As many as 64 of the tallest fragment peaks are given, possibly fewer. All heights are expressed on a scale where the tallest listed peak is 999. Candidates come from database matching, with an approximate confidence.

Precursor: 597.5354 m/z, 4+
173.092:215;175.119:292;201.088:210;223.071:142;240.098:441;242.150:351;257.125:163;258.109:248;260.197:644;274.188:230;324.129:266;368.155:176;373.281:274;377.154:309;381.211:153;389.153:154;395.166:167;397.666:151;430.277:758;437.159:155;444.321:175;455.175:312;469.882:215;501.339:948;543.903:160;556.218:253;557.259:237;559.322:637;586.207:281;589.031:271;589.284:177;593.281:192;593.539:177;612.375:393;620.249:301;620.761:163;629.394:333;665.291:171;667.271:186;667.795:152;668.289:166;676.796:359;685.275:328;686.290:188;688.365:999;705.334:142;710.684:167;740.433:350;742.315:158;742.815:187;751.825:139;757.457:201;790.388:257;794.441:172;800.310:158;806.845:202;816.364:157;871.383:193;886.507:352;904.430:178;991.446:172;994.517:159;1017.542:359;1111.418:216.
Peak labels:
260.197,y(2) +LK
373.281,y(3) +L
444.321,y(4) +A
501.339,y(5) +G
629.394,y(6) +Q
757.457,y(7) +Q
886.507,y(8) +E
1017.542,y(9) +M
710.684,y(18)³⁺
258.109,b(2) +EQ
395.166,b(3) +H
612.375,y(6)-NH3
740.433,y(7)-NH3
240.098,b(2)-H2O
377.154,b(3)-H2O
665.291,b(5)-H2O
397.666,b(6)-H2O²⁺
455.175,b(7)-H2O²⁺
1111.418,b(9)-H2O
620.249,b(10)-H2O²⁺
676.796,b(11)-H2O²⁺
742.315,b(12)-H2O²⁺
742.815,b(12)-NH3²⁺
806.845,b(13)-H2O²⁺
593.281,prec-NH3⁴⁺
242.150,internal GAL
257.125,internal QQ
Likeliest peptide: EQHC[Carbamidomethyl]KEDSDKLMEQQGALLK
Confidence: probable, 90%
Modifications: carbamidomethylation on C4
Formula: C98H163N29O36S2
Calculated monoisotopic mass: 2386.1257 Da
Mass error: -5.5 ppm
Source protein: Outer dense fiber protein 2 (ODF2, A0A8U0SXH3)
Precursor neutral mass: 2386.112 Da
Stretches of unproven order: E1-Q2, C4-L11, L19-K20

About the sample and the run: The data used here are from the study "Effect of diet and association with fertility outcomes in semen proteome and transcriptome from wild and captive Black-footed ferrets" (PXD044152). Derived from Mustela nigripes. Sample conditions: material: semen (pooled by diet group); method: C18 nanoLC 60 min, Orbitrap Exploris 480, data-dependent acquisition. Digestion enzyme: trypsin.